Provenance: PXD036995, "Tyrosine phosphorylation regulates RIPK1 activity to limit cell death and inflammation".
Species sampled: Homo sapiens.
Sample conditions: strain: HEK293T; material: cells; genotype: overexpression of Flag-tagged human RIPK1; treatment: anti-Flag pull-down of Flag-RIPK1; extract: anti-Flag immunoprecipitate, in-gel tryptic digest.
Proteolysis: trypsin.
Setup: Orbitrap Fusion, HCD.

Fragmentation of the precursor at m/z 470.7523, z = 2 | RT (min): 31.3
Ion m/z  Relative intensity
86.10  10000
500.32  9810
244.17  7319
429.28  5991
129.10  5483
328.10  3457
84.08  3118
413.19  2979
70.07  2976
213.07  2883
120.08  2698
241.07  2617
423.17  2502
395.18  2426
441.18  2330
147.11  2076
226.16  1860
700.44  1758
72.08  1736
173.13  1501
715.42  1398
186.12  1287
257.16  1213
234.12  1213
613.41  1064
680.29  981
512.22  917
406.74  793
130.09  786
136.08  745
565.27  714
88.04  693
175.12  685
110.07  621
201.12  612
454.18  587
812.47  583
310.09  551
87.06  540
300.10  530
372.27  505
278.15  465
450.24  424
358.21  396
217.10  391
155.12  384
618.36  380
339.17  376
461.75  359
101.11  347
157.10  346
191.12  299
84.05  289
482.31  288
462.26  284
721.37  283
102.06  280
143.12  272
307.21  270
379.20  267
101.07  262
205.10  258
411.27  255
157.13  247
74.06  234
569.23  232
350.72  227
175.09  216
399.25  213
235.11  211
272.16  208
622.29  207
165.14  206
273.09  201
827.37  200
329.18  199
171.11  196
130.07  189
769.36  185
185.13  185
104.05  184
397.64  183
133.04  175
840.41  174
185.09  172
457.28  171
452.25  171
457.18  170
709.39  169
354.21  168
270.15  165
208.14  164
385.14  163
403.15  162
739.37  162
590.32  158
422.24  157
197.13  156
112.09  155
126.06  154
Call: C(pyrocam)PSLAGKPK, 0.90
Protein: Caspase-8 (CASP8, Q14790)
Fragment ions: P immonium at 70.07 | K-NH3 immonium at 84.08 | L/I immonium at 86.10 | K immonium at 101.11 | y1-H2O at 129.10 | y1-NH3 at 130.09 | y1 at 147.11 | int PS-CO at 157.10 | int LA-CO at 157.13 | int SL-CO at 173.13 | int PS at 185.09 | int LA at 185.13 | int GK at 186.12 | int SL at 201.12 | a2 at 213.07 | y2-H2O at 226.16 | b2 at 241.07 | y2 at 244.17 | int AGK at 257.16 | int SLA at 272.16 | a3 at 300.10 | y6 2+ at 307.21 | b3-H2O at 310.09 | b3 at 328.10 | int SLAG at 329.18 | y7 2+ at 350.72 | int AGKP at 354.21 | y3 at 372.27 | y8 2+ at 399.25 | y4-H2O at 411.27 | a4 at 413.19 | b4-H2O at 423.17 | y4 at 429.28 | b4 at 441.18 | p-H2O 2+ at 461.75 | y5 at 500.32 | b5 at 512.22 | y6 at 613.41 | y7 at 700.44